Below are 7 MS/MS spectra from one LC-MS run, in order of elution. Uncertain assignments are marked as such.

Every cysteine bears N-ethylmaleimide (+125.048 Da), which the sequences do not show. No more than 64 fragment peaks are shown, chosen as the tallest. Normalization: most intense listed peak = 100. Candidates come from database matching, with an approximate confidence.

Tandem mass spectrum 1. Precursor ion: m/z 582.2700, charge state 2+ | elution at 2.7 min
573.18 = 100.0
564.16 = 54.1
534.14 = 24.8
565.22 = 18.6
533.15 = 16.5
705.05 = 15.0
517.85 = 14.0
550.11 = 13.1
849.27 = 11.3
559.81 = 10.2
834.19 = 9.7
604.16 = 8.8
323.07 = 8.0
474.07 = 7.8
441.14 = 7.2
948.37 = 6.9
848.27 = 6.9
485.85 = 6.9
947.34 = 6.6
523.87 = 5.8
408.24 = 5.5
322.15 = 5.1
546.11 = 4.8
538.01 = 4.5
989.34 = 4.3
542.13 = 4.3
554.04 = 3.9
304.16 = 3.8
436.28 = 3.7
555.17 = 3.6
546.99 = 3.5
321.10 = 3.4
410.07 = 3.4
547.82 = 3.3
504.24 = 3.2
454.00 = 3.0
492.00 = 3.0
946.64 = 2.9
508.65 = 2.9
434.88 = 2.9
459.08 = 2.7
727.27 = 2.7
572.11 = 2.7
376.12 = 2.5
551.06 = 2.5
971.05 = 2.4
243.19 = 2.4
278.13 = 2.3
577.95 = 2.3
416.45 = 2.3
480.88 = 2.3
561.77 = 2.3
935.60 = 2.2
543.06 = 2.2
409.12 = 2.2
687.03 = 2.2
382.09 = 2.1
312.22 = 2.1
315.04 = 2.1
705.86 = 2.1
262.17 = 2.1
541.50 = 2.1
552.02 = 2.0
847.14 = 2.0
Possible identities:
1. ESLETYHER | high, 99%
Calculated monoisotopic mass: 1162.5255 Da
Backbone bonds with an ion: 7 of 8
Order taken from the database: Y6-H7
Matched peaks:
573.18 = 100.0 precursor-H2O++
564.16 = 54.1 unassigned
534.14 = 24.8 unassigned
565.22 = 18.6 unassigned
533.15 = 16.5 unassigned
705.05 = 15.0 y5+ or b6-H2O+
517.85 = 14.0 y8++
550.11 = 13.1 unassigned
849.27 = 11.3 unassigned
559.81 = 10.2 unassigned
834.19 = 9.7 y6+
604.16 = 8.8 y4+
323.07 = 8.0 unassigned
474.07 = 7.8 unassigned
441.14 = 7.2 unassigned
948.37 = 6.9 unassigned
848.27 = 6.9 unassigned
485.85 = 6.9 unassigned
947.34 = 6.6 y7+
523.87 = 5.8 unassigned
408.24 = 5.5 unassigned
322.15 = 5.1 unassigned
546.11 = 4.8 unassigned
538.01 = 4.5 unassigned
989.34 = 4.3 b8+
542.13 = 4.3 b5-H2O+
554.04 = 3.9 unassigned
304.16 = 3.8 y2+
436.28 = 3.7 unassigned
555.17 = 3.6 unassigned
546.99 = 3.5 unassigned
321.10 = 3.4 unassigned
410.07 = 3.4 unassigned
547.82 = 3.3 unassigned
504.24 = 3.2 unassigned
454.00 = 3.0 unassigned
492.00 = 3.0 unassigned
946.64 = 2.9 unassigned
508.65 = 2.9 unassigned
434.88 = 2.9 unassigned
459.08 = 2.7 b4+
727.27 = 2.7 unassigned
572.11 = 2.7 unassigned
376.12 = 2.5 unassigned
551.06 = 2.5 unassigned
971.05 = 2.4 unassigned
243.19 = 2.4 unassigned
278.13 = 2.3 unassigned
577.95 = 2.3 unassigned
416.45 = 2.3 unassigned
480.88 = 2.3 unassigned
561.77 = 2.3 unassigned
935.60 = 2.2 unassigned
543.06 = 2.2 unassigned
409.12 = 2.2 unassigned
687.03 = 2.2 unassigned
382.09 = 2.1 unassigned
312.22 = 2.1 unassigned
315.04 = 2.1 unassigned
705.86 = 2.1 unassigned
262.17 = 2.1 unassigned
541.50 = 2.1 unassigned
552.02 = 2.0 unassigned
847.14 = 2.0 unassigned

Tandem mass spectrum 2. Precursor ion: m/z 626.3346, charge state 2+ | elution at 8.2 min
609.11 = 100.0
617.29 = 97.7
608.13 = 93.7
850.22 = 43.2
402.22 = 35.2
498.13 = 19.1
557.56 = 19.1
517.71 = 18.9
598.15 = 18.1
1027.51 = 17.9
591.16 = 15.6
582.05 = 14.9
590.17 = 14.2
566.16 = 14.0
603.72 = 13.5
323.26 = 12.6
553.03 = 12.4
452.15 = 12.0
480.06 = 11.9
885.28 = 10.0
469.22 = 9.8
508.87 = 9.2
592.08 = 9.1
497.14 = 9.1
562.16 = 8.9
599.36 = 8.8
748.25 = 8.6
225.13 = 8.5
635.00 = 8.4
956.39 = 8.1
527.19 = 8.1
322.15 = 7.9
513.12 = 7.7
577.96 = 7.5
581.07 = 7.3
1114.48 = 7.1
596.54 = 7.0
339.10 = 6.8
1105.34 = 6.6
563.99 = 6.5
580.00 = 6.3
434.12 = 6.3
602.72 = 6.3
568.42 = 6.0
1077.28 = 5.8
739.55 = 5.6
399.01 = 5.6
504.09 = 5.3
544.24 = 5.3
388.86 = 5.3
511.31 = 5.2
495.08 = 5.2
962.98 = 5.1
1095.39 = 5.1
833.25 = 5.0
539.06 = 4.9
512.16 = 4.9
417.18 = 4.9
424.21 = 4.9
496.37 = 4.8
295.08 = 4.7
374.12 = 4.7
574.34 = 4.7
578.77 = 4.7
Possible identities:
1. HSAAHLFAQAAK | fairly high, 95%
Calculated monoisotopic mass: 1250.6520 Da
Backbone bonds with an ion: 8 of 11
Order taken from the database: L6-A8, Q9-A10
Matched peaks:
609.11 = 100.0 unassigned
617.29 = 97.7 unassigned
608.13 = 93.7 unassigned
850.22 = 43.2 unassigned
402.22 = 35.2 unassigned
498.13 = 19.1 unassigned
557.56 = 19.1 unassigned
517.71 = 18.9 b10++
598.15 = 18.1 unassigned
1027.51 = 17.9 y10+
591.16 = 15.6 unassigned
582.05 = 14.9 unassigned
590.17 = 14.2 unassigned
566.16 = 14.0 unassigned
603.72 = 13.5 unassigned
323.26 = 12.6 unassigned
553.03 = 12.4 unassigned
452.15 = 12.0 unassigned
480.06 = 11.9 unassigned
885.28 = 10.0 y8+
469.22 = 9.8 unassigned
508.87 = 9.2 unassigned
592.08 = 9.1 unassigned
497.14 = 9.1 unassigned
562.16 = 8.9 unassigned
599.36 = 8.8 unassigned
748.25 = 8.6 y7+
225.13 = 8.5 b2+
635.00 = 8.4 unassigned
956.39 = 8.1 y9+
527.19 = 8.1 unassigned
322.15 = 7.9 unassigned
513.12 = 7.7 unassigned
577.96 = 7.5 unassigned
581.07 = 7.3 unassigned
1114.48 = 7.1 y11+
596.54 = 7.0 unassigned
339.10 = 6.8 a4+
1105.34 = 6.6 b11+
563.99 = 6.5 unassigned
580.00 = 6.3 unassigned
434.12 = 6.3 unassigned
602.72 = 6.3 unassigned
568.42 = 6.0 unassigned
1077.28 = 5.8 unassigned
739.55 = 5.6 unassigned
399.01 = 5.6 unassigned
504.09 = 5.3 b5+
544.24 = 5.3 unassigned
388.86 = 5.3 unassigned
511.31 = 5.2 unassigned
495.08 = 5.2 unassigned
962.98 = 5.1 unassigned
1095.39 = 5.1 unassigned
833.25 = 5.0 unassigned
539.06 = 4.9 unassigned
512.16 = 4.9 unassigned
417.18 = 4.9 y4+
424.21 = 4.9 unassigned
496.37 = 4.8 unassigned
295.08 = 4.7 unassigned
374.12 = 4.7 unassigned
574.34 = 4.7 unassigned
578.77 = 4.7 unassigned

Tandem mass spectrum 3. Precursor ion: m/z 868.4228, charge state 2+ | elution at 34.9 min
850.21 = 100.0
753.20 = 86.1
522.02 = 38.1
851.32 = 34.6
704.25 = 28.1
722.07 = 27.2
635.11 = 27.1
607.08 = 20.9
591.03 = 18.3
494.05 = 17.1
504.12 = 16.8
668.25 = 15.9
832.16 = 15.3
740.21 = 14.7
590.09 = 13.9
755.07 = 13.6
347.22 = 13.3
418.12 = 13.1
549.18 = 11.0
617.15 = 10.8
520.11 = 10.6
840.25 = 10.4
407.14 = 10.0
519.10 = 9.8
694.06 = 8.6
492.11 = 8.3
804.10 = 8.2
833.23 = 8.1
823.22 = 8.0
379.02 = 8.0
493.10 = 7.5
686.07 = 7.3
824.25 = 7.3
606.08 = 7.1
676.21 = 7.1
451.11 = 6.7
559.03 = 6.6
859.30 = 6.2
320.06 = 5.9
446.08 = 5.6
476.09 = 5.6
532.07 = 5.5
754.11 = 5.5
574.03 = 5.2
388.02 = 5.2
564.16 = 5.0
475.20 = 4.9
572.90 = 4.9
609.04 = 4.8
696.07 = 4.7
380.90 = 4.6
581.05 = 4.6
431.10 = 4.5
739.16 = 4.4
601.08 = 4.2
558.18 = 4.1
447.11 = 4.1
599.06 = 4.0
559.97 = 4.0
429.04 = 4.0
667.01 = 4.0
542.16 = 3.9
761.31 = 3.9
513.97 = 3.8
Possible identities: not identified

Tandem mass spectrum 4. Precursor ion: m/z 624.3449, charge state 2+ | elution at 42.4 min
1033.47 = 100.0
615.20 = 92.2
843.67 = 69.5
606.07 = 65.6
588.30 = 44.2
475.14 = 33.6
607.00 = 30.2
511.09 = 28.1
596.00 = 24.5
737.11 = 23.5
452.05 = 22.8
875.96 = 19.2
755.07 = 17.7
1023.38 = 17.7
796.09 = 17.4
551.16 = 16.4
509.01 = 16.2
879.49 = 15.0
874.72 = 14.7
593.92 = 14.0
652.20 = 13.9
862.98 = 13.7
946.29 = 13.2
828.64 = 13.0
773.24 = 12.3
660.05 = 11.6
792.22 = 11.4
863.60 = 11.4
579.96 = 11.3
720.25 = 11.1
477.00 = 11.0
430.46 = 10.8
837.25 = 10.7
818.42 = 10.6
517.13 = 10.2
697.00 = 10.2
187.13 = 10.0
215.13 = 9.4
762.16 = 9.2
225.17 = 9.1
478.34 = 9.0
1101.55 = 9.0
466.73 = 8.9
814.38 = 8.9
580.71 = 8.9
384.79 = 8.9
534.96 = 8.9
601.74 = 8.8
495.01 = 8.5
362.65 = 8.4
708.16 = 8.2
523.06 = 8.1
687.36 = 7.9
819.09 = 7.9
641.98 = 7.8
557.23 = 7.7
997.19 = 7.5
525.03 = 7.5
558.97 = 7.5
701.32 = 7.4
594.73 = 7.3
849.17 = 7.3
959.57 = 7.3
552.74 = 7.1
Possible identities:
1. TLSDGSVITLNK | fairly high, 85%
Calculated monoisotopic mass: 1246.6769 Da
Backbone bonds with an ion: 6 of 11
Order taken from the database: T1-L2, D4-S6, T9-N11
Matched peaks:
1033.47 = 100.0 y10+
615.20 = 92.2 precursor-H2O++
843.67 = 69.5 unassigned
606.07 = 65.6 unassigned
588.30 = 44.2 y5+
475.14 = 33.6 y4+
607.00 = 30.2 unassigned
511.09 = 28.1 unassigned
596.00 = 24.5 unassigned
737.11 = 23.5 unassigned
452.05 = 22.8 unassigned
875.96 = 19.2 unassigned
755.07 = 17.7 unassigned
1023.38 = 17.7 unassigned
796.09 = 17.4 unassigned
551.16 = 16.4 unassigned
509.01 = 16.2 unassigned
879.49 = 15.0 unassigned
874.72 = 14.7 unassigned
593.92 = 14.0 unassigned
652.20 = 13.9 unassigned
862.98 = 13.7 unassigned
946.29 = 13.2 y9+
828.64 = 13.0 unassigned
773.24 = 12.3 b8+
660.05 = 11.6 b7+
792.22 = 11.4 unassigned
863.60 = 11.4 unassigned
579.96 = 11.3 unassigned
720.25 = 11.1 unassigned
477.00 = 11.0 unassigned
430.46 = 10.8 unassigned
837.25 = 10.7 unassigned
818.42 = 10.6 unassigned
517.13 = 10.2 unassigned
697.00 = 10.2 unassigned
187.13 = 10.0 a2+
215.13 = 9.4 b2+
762.16 = 9.2 unassigned
225.17 = 9.1 unassigned
478.34 = 9.0 unassigned
1101.55 = 9.0 b11+
466.73 = 8.9 unassigned
814.38 = 8.9 y8-NH3+
580.71 = 8.9 unassigned
384.79 = 8.9 unassigned
534.96 = 8.9 unassigned
601.74 = 8.8 unassigned
495.01 = 8.5 unassigned
362.65 = 8.4 unassigned
708.16 = 8.2 unassigned
523.06 = 8.1 unassigned
687.36 = 7.9 y6+
819.09 = 7.9 unassigned
641.98 = 7.8 unassigned
557.23 = 7.7 unassigned
997.19 = 7.5 unassigned
525.03 = 7.5 unassigned
558.97 = 7.5 unassigned
701.32 = 7.4 unassigned
594.73 = 7.3 unassigned
849.17 = 7.3 unassigned
959.57 = 7.3 a10+
552.74 = 7.1 unassigned

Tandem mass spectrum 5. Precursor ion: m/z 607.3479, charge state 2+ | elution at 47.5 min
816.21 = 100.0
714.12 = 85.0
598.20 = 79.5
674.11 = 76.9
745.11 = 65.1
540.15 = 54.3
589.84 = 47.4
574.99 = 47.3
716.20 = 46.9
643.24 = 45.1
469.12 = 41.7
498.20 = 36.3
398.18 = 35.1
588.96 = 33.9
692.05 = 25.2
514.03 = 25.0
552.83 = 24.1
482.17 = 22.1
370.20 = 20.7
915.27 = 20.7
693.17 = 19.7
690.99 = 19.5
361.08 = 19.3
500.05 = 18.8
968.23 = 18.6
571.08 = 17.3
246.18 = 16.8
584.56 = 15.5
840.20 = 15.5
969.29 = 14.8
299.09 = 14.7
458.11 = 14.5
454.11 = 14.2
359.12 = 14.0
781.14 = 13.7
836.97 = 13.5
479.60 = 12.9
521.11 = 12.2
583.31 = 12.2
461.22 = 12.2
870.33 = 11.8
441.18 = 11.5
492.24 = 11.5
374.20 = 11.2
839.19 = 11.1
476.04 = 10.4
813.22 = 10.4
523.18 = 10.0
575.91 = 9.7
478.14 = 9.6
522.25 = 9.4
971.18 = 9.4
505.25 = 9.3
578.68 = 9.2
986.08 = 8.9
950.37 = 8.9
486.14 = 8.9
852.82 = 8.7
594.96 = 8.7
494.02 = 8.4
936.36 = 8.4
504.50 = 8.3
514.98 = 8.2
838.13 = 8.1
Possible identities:
1. EITGVAGQVLAR | fairly high, 90%
Calculated monoisotopic mass: 1212.6826 Da
Backbone bonds with an ion: 8 of 11
Order taken from the database: E1-I2, G7-Q8, A11-R12
Matched peaks:
816.21 = 100.0 unassigned
714.12 = 85.0 y7+
598.20 = 79.5 precursor-H2O++
674.11 = 76.9 unassigned
745.11 = 65.1 unassigned
540.15 = 54.3 unassigned
589.84 = 47.4 unassigned
574.99 = 47.3 unassigned
716.20 = 46.9 unassigned
643.24 = 45.1 y6+
469.12 = 41.7 unassigned
498.20 = 36.3 unassigned
398.18 = 35.1 unassigned
588.96 = 33.9 unassigned
692.05 = 25.2 unassigned
514.03 = 25.0 unassigned
552.83 = 24.1 unassigned
482.17 = 22.1 b5-H2O+
370.20 = 20.7 unassigned
915.27 = 20.7 unassigned
693.17 = 19.7 unassigned
690.99 = 19.5 unassigned
361.08 = 19.3 unassigned
500.05 = 18.8 b5+
968.23 = 18.6 b10+
571.08 = 17.3 b6+
246.18 = 16.8 unassigned
584.56 = 15.5 unassigned
840.20 = 15.5 unassigned
969.29 = 14.8 unassigned
299.09 = 14.7 unassigned
458.11 = 14.5 y4+
454.11 = 14.2 unassigned
359.12 = 14.0 y3+
781.14 = 13.7 unassigned
836.97 = 13.5 unassigned
479.60 = 12.9 unassigned
521.11 = 12.2 unassigned
583.31 = 12.2 unassigned
461.22 = 12.2 unassigned
870.33 = 11.8 y9+
441.18 = 11.5 unassigned
492.24 = 11.5 unassigned
374.20 = 11.2 unassigned
839.19 = 11.1 unassigned
476.04 = 10.4 unassigned
813.22 = 10.4 y8+
523.18 = 10.0 unassigned
575.91 = 9.7 unassigned
478.14 = 9.6 unassigned
522.25 = 9.4 unassigned
971.18 = 9.4 y10+
505.25 = 9.3 unassigned
578.68 = 9.2 unassigned
986.08 = 8.9 unassigned
950.37 = 8.9 b10-H2O+
486.14 = 8.9 y10++
852.82 = 8.7 unassigned
594.96 = 8.7 unassigned
494.02 = 8.4 unassigned
936.36 = 8.4 unassigned
504.50 = 8.3 unassigned
514.98 = 8.2 unassigned
838.13 = 8.1 unassigned

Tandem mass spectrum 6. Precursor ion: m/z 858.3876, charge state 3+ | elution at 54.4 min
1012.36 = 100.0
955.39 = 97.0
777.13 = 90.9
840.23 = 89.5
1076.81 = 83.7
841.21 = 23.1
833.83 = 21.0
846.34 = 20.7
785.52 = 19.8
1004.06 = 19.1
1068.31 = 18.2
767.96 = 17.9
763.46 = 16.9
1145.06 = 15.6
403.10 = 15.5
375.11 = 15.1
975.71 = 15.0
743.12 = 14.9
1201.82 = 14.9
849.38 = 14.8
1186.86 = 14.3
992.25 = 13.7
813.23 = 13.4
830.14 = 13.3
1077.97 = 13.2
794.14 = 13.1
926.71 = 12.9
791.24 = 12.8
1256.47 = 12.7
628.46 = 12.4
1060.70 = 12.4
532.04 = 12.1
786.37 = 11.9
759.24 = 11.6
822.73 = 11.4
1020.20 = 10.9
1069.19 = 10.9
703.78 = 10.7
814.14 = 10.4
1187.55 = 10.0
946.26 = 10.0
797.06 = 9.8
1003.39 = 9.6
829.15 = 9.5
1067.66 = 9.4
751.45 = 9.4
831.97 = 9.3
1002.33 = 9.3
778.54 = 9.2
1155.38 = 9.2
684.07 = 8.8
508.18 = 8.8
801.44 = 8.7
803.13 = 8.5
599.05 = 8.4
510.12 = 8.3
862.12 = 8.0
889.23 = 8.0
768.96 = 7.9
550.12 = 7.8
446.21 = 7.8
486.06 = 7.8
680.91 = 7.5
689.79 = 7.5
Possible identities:
1. EAGYENGEGLPSITYSTNDAGYHK | high, 99%
Calculated monoisotopic mass: 2572.1354 Da
Backbone bonds with an ion: 8 of 23
Order taken from the database: E1-Y4, G7-G9, P11-I13, S16-K24
Matched peaks:
1012.36 = 100.0 y19++
955.39 = 97.0 y18++
777.13 = 90.9 y14++
840.23 = 89.5 unassigned
1076.81 = 83.7 y20++
841.21 = 23.1 unassigned
833.83 = 21.0 y15++
846.34 = 20.7 unassigned
785.52 = 19.8 unassigned
1004.06 = 19.1 unassigned
1068.31 = 18.2 unassigned
767.96 = 17.9 unassigned
763.46 = 16.9 unassigned
1145.06 = 15.6 unassigned
403.10 = 15.5 b4-H2O+ or y7++
375.11 = 15.1 unassigned
975.71 = 15.0 unassigned
743.12 = 14.9 unassigned
1201.82 = 14.9 unassigned
849.38 = 14.8 unassigned
1186.86 = 14.3 unassigned
992.25 = 13.7 y9+
813.23 = 13.4 unassigned
830.14 = 13.3 unassigned
1077.97 = 13.2 unassigned
794.14 = 13.1 unassigned
926.71 = 12.9 unassigned
791.24 = 12.8 unassigned
1256.47 = 12.7 y11+
628.46 = 12.4 unassigned
1060.70 = 12.4 unassigned
532.04 = 12.1 unassigned
786.37 = 11.9 unassigned
759.24 = 11.6 unassigned
822.73 = 11.4 unassigned
1020.20 = 10.9 unassigned
1069.19 = 10.9 unassigned
703.78 = 10.7 unassigned
814.14 = 10.4 unassigned
1187.55 = 10.0 unassigned
946.26 = 10.0 unassigned
797.06 = 9.8 unassigned
1003.39 = 9.6 b10-NH3+ or y19-H2O++
829.15 = 9.5 unassigned
1067.66 = 9.4 unassigned
751.45 = 9.4 unassigned
831.97 = 9.3 unassigned
1002.33 = 9.3 b10-H2O+
778.54 = 9.2 unassigned
1155.38 = 9.2 y10+
684.07 = 8.8 unassigned
508.18 = 8.8 unassigned
801.44 = 8.7 unassigned
803.13 = 8.5 unassigned
599.05 = 8.4 unassigned
510.12 = 8.3 unassigned
862.12 = 8.0 unassigned
889.23 = 8.0 b9-H2O+
768.96 = 7.9 unassigned
550.12 = 7.8 b5+
446.21 = 7.8 unassigned
486.06 = 7.8 unassigned
680.91 = 7.5 unassigned
689.79 = 7.5 unassigned

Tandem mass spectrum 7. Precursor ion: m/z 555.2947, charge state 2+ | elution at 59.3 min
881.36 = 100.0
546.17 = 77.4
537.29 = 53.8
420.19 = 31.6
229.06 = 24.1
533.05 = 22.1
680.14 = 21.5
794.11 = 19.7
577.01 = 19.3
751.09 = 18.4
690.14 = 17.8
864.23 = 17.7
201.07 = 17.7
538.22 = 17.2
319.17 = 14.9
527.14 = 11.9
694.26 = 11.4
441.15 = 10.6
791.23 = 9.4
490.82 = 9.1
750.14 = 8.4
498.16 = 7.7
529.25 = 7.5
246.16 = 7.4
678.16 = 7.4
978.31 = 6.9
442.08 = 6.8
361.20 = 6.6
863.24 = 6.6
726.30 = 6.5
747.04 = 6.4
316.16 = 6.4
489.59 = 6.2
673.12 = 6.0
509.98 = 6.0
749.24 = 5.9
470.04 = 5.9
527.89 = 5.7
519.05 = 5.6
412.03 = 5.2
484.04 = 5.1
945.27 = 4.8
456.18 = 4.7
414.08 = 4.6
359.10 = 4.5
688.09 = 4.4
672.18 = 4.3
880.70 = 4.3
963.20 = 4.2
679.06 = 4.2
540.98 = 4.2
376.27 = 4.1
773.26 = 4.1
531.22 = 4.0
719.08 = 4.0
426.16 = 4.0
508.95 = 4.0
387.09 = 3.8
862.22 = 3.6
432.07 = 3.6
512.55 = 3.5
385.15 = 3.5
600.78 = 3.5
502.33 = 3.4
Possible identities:
1. DLSNFITTAK | high, 99%
Calculated monoisotopic mass: 1108.5764 Da
Backbone bonds with an ion: 7 of 9
Order taken from the database: D1-L2, T8-A9
Matched peaks:
881.36 = 100.0 y8+
546.17 = 77.4 precursor-H2O++
537.29 = 53.8 unassigned
420.19 = 31.6 y4+
229.06 = 24.1 b2+
533.05 = 22.1 y5+
680.14 = 21.5 y6+
794.11 = 19.7 y7+
577.01 = 19.3 b5+
751.09 = 18.4 unassigned
690.14 = 17.8 b6+
864.23 = 17.7 y8-NH3+ or a8+
201.07 = 17.7 a2+ or y2-NH3+
538.22 = 17.2 unassigned
319.17 = 14.9 y3+
527.14 = 11.9 unassigned
694.26 = 11.4 unassigned
441.15 = 10.6 y8++
791.23 = 9.4 b7+
490.82 = 9.1 unassigned
750.14 = 8.4 unassigned
498.16 = 7.7 unassigned
529.25 = 7.5 unassigned
246.16 = 7.4 unassigned
678.16 = 7.4 unassigned
978.31 = 6.9 unassigned
442.08 = 6.8 unassigned
361.20 = 6.6 unassigned
863.24 = 6.6 y8-H2O+
726.30 = 6.5 unassigned
747.04 = 6.4 unassigned
316.16 = 6.4 b3+
489.59 = 6.2 unassigned
673.12 = 6.0 b6-NH3+
509.98 = 6.0 unassigned
749.24 = 5.9 unassigned
470.04 = 5.9 unassigned
527.89 = 5.7 unassigned
519.05 = 5.6 unassigned
412.03 = 5.2 b4-H2O+
484.04 = 5.1 unassigned
945.27 = 4.8 b9-H2O+
456.18 = 4.7 unassigned
414.08 = 4.6 unassigned
359.10 = 4.5 unassigned
688.09 = 4.4 unassigned
672.18 = 4.3 b6-H2O+
880.70 = 4.3 unassigned
963.20 = 4.2 b9+
679.06 = 4.2 unassigned
540.98 = 4.2 unassigned
376.27 = 4.1 unassigned
773.26 = 4.1 b7-H2O+
531.22 = 4.0 unassigned
719.08 = 4.0 unassigned
426.16 = 4.0 unassigned
508.95 = 4.0 unassigned
387.09 = 3.8 unassigned
862.22 = 3.6 unassigned
432.07 = 3.6 unassigned
512.55 = 3.5 unassigned
385.15 = 3.5 unassigned
600.78 = 3.5 unassigned
502.33 = 3.4 unassigned

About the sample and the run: Proteolysis: trypsin. Data were collected with CID fragmentation on Orbitrap Fusion Lumos. MS2 resolution: low (0.5 m/z tolerance).